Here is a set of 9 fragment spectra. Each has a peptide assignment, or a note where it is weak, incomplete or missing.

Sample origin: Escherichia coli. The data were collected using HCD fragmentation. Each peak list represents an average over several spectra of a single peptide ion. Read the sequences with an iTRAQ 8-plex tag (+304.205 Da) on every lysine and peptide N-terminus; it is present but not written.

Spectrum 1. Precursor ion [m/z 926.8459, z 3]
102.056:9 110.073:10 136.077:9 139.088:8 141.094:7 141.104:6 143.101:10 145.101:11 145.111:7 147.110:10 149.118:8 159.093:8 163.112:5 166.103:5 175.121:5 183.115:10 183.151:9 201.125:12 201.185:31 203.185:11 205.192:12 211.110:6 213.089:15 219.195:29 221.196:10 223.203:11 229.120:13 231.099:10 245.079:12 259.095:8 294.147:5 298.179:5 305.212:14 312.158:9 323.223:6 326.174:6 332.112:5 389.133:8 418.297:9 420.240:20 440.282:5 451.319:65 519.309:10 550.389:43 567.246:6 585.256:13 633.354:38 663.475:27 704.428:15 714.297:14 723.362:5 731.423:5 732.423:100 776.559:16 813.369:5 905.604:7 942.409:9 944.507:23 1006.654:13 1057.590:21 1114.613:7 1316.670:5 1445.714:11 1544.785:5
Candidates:
- DVNVPDIGSDEVEVTEILVK	99%
Matched intensity: 64%
Labelled peaks: 451.319 [y1 +K] | 550.389 [y2 +V] | 663.475 [y3 +L] | 776.559 [y4 +I] | 905.604 [y5 +E] | 1006.654 [y6 +T] | 420.240 [b1 +D] | 519.309 [b2 +V] | 633.354 [b3 +N] | 732.423 [b4 +V] | 944.507 [b6 +PD] | 1057.590 [b7 +I] | 1114.613 [b8 +G] | 1316.670 [b10 +SD] | 1445.714 [b11 +E] | 1544.785 [b12 +V] | 704.428 [a4] | 183.115 [int(VT-H2O)] | 201.125 [int(VT)] | 213.089 [int(PD)] | 229.120 [int(DI)] | 231.099 [int(TE)] | 245.079 [int(DE)] | 312.158 [int(VPD)] | 326.174 [int(PDI)] | 332.112 [int(SDE)] | 389.133 [int(GSDE)] | 585.256 [int(PDIGSD)] | 102.056 [Imm-E] | 305.212 [intact tag]

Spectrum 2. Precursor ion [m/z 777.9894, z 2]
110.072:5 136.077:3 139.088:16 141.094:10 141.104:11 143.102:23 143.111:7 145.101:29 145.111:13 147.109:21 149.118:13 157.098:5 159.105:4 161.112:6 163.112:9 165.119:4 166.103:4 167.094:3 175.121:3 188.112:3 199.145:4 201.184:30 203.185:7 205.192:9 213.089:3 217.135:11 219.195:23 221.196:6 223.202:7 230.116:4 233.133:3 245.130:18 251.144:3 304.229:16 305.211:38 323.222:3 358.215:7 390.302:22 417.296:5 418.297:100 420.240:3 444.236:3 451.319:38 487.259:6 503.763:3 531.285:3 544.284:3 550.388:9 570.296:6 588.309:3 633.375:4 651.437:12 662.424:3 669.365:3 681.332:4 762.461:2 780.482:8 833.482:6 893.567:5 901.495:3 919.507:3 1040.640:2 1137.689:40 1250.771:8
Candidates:
- IPFIETVK	99%
Matched intensity: 43%
Labelled peaks: 451.319 [y1 +K] | 550.388 [y2 +V] | 651.437 [y3 +T] | 780.482 [y4 +E] | 893.567 [y5 +I] | 1040.640 [y6 +F] | 1137.689 [y7 +P] | 418.297 [b1 +I] | 662.424 [b3 +PF] | 762.461 [y4-H2O] | 390.302 [a1] | 358.215 [int(PFI)] | 487.259 [int(PFIE)] | 588.309 [int(PFIET)] | 305.211 [intact tag]

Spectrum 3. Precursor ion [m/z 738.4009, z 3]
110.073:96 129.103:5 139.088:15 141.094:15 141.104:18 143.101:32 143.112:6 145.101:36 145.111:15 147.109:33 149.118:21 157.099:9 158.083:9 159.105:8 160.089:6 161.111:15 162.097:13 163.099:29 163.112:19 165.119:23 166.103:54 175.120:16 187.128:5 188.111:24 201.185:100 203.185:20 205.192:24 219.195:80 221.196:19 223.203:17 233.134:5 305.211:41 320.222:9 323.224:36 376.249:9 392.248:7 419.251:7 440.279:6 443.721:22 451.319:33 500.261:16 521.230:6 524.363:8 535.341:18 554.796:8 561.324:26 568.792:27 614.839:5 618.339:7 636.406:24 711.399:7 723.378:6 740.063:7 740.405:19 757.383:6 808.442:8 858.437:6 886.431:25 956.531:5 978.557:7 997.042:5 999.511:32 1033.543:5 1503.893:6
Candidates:
- GGHSGGEIHVGLGN[+0.9840]ANK	95%
Matched intensity: 29%
Labelled peaks: 451.319 [y1 +K] | 636.406 [y3 +AN] | 808.442 [y5 +GN[+0.9840]] | 978.557 [y7 +GL] | 419.251 [b2 +GG] | 757.383 [b6] | 886.431 [b7 +E] | 443.721 [b7^2+] | 999.511 [b8 +I] | 500.261 [b8^2+] | 568.792 [b9^2+ +H] | 618.339 [b10^2+ +V] | 858.437 [a7] | 110.073 [Imm-H] | 305.211 [intact tag]

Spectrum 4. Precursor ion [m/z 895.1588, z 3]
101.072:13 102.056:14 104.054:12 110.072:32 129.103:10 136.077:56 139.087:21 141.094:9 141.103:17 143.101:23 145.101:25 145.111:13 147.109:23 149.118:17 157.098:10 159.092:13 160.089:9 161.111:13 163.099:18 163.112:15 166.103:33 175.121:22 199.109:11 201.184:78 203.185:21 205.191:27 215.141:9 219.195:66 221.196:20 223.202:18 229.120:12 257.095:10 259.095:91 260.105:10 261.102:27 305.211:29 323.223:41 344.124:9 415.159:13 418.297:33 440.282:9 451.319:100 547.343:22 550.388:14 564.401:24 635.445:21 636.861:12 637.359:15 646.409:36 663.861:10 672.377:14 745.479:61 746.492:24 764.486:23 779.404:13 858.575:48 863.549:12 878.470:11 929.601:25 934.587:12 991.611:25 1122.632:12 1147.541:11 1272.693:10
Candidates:
- IEVVIANNDAM[+15.9949]AMGAVEALK	80%
- IEVVIANNDAMAM[+15.9949]GAVEALK	20%
Labelled peaks (top candidate): 451.319 [y1 +K] | 564.401 [y2 +L] | 635.445 [y3 +A] | 764.486 [y4 +E] | 863.549 [y5 +V] | 934.587 [y6 +A] | 991.611 [y7 +G] | 1122.632 [y8 +M] | 418.297 [b1 +I] | 547.343 [b2 +E] | 646.409 [b3 +V] | 745.479 [b4 +V] | 858.575 [b5 +I] | 929.601 [b6 +A] | 1272.693 [b9 +NND] | 260.105 [int(AMG)] | 344.124 [int(NND)] | 415.159 [int(ANND)] | 102.056 [Imm-E] | 104.054 [Imm-M] | 305.211 [intact tag] | 746.492 [b4 isotope]

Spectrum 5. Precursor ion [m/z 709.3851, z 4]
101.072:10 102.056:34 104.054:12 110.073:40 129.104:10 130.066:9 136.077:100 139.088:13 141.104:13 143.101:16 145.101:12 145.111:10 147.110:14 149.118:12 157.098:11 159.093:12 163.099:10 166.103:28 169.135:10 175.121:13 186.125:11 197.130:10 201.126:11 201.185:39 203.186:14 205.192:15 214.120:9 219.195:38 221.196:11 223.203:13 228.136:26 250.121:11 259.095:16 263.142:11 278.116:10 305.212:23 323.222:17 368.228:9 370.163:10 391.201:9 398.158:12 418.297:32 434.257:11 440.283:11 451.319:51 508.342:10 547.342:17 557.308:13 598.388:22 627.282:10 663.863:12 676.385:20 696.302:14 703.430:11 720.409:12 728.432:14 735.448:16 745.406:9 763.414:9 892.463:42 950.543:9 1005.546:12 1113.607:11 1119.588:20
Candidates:
- IEESEINYLLNVYNTHFK	99%
Matched intensity: 57%
Labelled peaks: 451.319 [y1 +K] | 598.388 [y2 +F] | 735.448 [y3 +H] | 368.228 [y3^2+] | 950.543 [y5 +NT] | 1113.607 [y6 +Y] | 557.308 [y6^2+] | 663.863 [y8^2+ +NV] | 720.409 [y9^2+ +L] | 418.297 [b1 +I] | 547.342 [b2 +E] | 676.385 [b3 +E] | 763.414 [b4 +S] | 892.463 [b5 +E] | 1005.546 [b6 +I] | 1119.588 [b7 +N] | 745.406 [b4-H2O] | 186.125 [int(NV-CO)] | 214.120 [int(NV)] | 228.136 [int(IN)] | 250.121 [int(NY-CO)] | 259.095 [int(EE)] | 263.142 [int(VY)] | 278.116 [int(NY)] | 391.201 [int(INY)] | 440.283 [int(LLNV)] | 102.056 [Imm-E] | 110.073 [Imm-H] | 136.077 [Imm-Y] | 305.212 [intact tag]

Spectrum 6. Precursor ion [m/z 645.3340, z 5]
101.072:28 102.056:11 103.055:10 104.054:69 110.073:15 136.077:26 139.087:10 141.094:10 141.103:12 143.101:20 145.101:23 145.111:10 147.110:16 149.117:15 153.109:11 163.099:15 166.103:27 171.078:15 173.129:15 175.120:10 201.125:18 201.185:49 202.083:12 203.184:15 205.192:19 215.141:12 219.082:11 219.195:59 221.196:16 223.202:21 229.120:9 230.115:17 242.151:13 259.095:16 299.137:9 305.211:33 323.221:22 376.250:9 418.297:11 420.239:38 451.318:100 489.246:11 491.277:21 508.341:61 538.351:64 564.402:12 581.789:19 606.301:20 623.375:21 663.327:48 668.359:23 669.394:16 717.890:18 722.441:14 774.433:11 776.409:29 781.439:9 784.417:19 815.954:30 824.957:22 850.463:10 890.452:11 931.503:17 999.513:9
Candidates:
- DAN[+0.9840]GINSNATSASLQLTQSIFDMSK	90%
Matched intensity: 36%
Labelled peaks: 451.318 [y1 +K] | 538.351 [y2 +S] | 669.394 [y3 +M] | 784.417 [y4 +D] | 420.239 [b1 +D] | 491.277 [b2 +A] | 606.301 [b3 +N[+0.9840]] | 663.327 [b4 +G] | 776.409 [b5 +I] | 890.452 [b6 +N] | 101.072 [Imm-Q] | 104.054 [Imm-M] | 305.211 [intact tag]

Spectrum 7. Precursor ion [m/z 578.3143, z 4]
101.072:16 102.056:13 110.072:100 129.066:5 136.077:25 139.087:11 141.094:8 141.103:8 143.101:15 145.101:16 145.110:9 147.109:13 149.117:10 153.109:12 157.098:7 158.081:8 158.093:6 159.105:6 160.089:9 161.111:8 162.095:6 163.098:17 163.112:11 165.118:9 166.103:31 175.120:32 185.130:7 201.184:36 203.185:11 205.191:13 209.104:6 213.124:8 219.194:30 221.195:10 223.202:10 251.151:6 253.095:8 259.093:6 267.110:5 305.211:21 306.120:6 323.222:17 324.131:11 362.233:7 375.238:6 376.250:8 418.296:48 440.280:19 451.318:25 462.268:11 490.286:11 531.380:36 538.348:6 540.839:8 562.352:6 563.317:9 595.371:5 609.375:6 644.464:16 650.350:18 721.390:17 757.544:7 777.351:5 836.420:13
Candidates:
- ILILHADHEQN[+0.9840]ASTSTVR	99%
Matched intensity: 44%
Labelled peaks: 175.120 [y1 +R] | 375.238 [y3 +TV] | 462.268 [y4 +S] | 563.317 [y5 +T] | 650.350 [y6 +S] | 721.390 [y7 +A] | 836.420 [y8 +N[+0.9840]] | 777.351 [y14^2+] | 418.296 [b1 +I] | 531.380 [b2 +L] | 644.464 [b3 +I] | 757.544 [b4 +L] | 540.839 [b7^2+ +HAD] | 609.375 [b8^2+ +H] | 158.093 [y1-NH3] | 324.131 [int(HAD)] | 101.072 [Imm-Q] | 102.056 [Imm-E] | 110.072 [Imm-H] | 305.211 [intact tag]

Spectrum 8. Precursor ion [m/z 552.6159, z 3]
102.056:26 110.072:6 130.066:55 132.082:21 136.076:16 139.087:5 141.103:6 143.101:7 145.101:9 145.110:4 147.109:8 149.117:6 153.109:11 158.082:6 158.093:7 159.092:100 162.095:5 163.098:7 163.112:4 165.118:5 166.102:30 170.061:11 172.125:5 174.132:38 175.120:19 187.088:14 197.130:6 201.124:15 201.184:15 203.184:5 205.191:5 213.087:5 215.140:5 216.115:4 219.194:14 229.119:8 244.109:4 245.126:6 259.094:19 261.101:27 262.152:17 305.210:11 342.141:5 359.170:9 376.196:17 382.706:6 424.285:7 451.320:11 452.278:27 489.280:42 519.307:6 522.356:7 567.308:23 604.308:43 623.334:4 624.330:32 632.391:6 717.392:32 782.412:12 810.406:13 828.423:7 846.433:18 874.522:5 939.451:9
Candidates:
- FN[+0.9840]GWELDINSR	99%
Matched intensity: 54%
Labelled peaks: 175.120 [y1 +R] | 262.152 [y2 +S] | 376.196 [y3 +N] | 489.280 [y4 +I] | 604.308 [y5 +D] | 717.392 [y6 +L] | 846.433 [y7 +E] | 452.278 [b1 +F] | 567.308 [b2 +N[+0.9840]] | 624.330 [b3 +G] | 810.406 [b4 +W] | 939.451 [b5 +E] | 158.093 [y1-NH3] | 245.126 [y2-NH3] | 359.170 [y3-NH3] | 828.423 [y7-H2O] | 424.285 [a1] | 782.412 [a4] | 201.124 [int(LD-CO)] | 216.115 [int(GW-CO)] | 229.119 [int(LD)] | 244.109 [int(GW)] | 102.056 [Imm-E] | 159.092 [Imm-W] | 305.210 [intact tag]

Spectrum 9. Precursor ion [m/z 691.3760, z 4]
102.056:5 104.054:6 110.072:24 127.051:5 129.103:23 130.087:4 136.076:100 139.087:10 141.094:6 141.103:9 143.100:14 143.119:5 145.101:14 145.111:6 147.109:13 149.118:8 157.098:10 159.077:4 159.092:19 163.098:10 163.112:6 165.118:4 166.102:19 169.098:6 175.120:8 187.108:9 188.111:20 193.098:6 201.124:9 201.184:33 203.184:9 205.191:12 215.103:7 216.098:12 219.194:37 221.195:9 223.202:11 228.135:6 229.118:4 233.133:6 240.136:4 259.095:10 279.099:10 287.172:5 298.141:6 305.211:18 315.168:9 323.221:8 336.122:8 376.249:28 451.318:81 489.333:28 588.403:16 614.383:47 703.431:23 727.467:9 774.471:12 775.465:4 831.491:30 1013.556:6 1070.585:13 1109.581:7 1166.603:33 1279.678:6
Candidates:
- ALVDAGYDGIVSAGVGN[+0.9840]GNLYK	90%
- ALVDAGYDGIVSAGVGNGN[+0.9840]LYK	10%
Matched intensity: 59%
Labelled peaks (top candidate): 451.318 [y1 +K] | 614.383 [y2 +Y] | 727.467 [y3 +L] | 1013.556 [y6 +N[+0.9840]GN] | 1070.585 [y7 +G] | 376.249 [b1 +A] | 489.333 [b2 +L] | 588.403 [b3 +V] | 703.431 [b4 +D] | 774.471 [b5 +A] | 831.491 [b6 +G] | 1109.581 [b8 +YD] | 1166.603 [b9 +G] | 1279.678 [b10 +I] | 129.103 [int(GV-CO)] | 157.098 [int(GV)] | 159.077 [int(SA)] | 169.098 [int(VS-H2O)] | 187.108 [int(VS)] | 215.103 [int(VD)] | 216.098 [int(SAG)] | 228.135 [int(NL)] | 279.099 [int(YD)] | 315.168 [int(VSAG)] | 336.122 [int(GYD)] | 136.076 [Imm-Y] | 305.211 [intact tag] | 775.465 [b5 isotope]